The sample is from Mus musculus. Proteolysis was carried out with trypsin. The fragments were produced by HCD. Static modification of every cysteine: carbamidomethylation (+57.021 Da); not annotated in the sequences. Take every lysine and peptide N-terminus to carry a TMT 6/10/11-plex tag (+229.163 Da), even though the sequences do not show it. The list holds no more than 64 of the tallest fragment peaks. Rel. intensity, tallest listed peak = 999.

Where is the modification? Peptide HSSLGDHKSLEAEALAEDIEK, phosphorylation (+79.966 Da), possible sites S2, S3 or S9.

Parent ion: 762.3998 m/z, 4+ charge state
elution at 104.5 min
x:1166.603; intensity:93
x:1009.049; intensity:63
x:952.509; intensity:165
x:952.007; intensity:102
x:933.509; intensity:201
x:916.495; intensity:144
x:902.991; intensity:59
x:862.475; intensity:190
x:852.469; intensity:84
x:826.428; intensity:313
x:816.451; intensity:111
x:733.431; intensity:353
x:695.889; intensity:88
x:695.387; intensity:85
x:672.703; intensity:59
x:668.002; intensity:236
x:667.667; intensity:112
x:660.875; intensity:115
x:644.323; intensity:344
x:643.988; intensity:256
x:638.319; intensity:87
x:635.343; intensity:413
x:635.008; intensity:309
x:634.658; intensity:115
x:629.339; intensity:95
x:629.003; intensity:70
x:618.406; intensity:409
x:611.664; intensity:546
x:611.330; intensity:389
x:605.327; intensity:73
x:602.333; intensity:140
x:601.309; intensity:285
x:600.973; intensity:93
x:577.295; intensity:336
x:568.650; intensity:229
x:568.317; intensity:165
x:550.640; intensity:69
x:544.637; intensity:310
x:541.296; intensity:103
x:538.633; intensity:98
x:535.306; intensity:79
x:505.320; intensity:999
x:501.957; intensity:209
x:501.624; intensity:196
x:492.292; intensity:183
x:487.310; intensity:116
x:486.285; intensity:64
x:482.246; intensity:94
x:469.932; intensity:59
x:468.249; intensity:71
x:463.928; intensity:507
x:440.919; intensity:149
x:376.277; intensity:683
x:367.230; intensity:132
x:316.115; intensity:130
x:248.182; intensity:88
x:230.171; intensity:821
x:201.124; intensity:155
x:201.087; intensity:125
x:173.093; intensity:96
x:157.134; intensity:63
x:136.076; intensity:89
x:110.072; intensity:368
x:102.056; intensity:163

What is seen for b8^3 at 440.919, b8^2 at 660.875 and b6 at 826.428 fits S9 and does not fit S3. What is seen for b8^3 at 440.919, b8^2 at 660.875 and b6 at 826.428 fits S9 and does not fit S2. The site turns out to be S9: HSSLGDHKS(+79.97)LEAEALAEDIEK.

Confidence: 99%
Matched peaks:
imm(E) 102.056
imm(H) 110.072
int EA-CO 173.093
int EA 201.087
int SL 201.124
cleaved tag 230.171
int AED 316.115
b1 367.230
y1 376.277
b8^3 440.919
b7^2 482.246
y2-H2O 487.310
y2 505.320
b3 541.296
b11^3 577.295
b12^3 600.973
y3 618.406
b13^3 643.988
b13^3 iso1 644.323
b8^2 660.875
b14^3 667.667
b14^3 iso1 668.002
b9-H3PO4^2 695.387
b9-H3PO4^2 iso1 695.889
y4 733.431
b11-H3PO4^2 816.451
b6 826.428
y5 862.475
y6 933.509
b14-H3PO4^2 952.007
b14-H3PO4^2 iso1 952.509